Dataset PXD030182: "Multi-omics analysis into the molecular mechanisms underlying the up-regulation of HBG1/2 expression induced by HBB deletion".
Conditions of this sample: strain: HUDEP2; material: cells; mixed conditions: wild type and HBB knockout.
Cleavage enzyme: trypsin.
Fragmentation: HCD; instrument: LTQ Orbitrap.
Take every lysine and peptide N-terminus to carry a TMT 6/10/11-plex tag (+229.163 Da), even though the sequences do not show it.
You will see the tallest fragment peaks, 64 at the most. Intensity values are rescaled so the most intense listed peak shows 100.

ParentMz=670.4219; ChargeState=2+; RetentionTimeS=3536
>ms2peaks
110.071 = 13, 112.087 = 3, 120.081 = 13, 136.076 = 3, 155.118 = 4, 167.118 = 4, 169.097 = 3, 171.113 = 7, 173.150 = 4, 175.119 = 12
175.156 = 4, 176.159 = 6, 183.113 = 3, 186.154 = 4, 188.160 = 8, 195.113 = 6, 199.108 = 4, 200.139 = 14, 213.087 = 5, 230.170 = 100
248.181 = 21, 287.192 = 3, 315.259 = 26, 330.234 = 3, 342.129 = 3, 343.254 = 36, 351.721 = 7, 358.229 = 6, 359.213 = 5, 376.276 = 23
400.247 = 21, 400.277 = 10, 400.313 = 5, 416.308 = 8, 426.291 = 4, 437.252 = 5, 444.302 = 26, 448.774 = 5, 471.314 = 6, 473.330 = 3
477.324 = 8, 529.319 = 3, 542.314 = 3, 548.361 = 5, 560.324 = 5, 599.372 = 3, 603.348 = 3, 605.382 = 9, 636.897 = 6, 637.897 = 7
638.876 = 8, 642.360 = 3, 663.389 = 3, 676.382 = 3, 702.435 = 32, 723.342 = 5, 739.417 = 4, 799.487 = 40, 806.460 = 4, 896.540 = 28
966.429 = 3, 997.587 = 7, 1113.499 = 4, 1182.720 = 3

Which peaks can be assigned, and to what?
int. PP-CO at 167.118, int. TP-CO at 171.113, int. PP at 195.113, int. TP at 199.108, cleaved tag at 230.170, a1 at 315.259, b1 at 343.254, y5++ at 351.721, y1 at 376.276, y6++ at 400.247, a2 at 416.308, b2-H2O at 426.291, b2 at 444.302, y7++ at 448.774, y2 at 477.324, y3 at 548.361, y4 at 605.382, y5 at 702.435, y6 at 799.487, y7 at 896.540, y8 at 997.587

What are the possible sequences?
ITPPPGATK (99%)

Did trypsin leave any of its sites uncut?
The peptide contains none.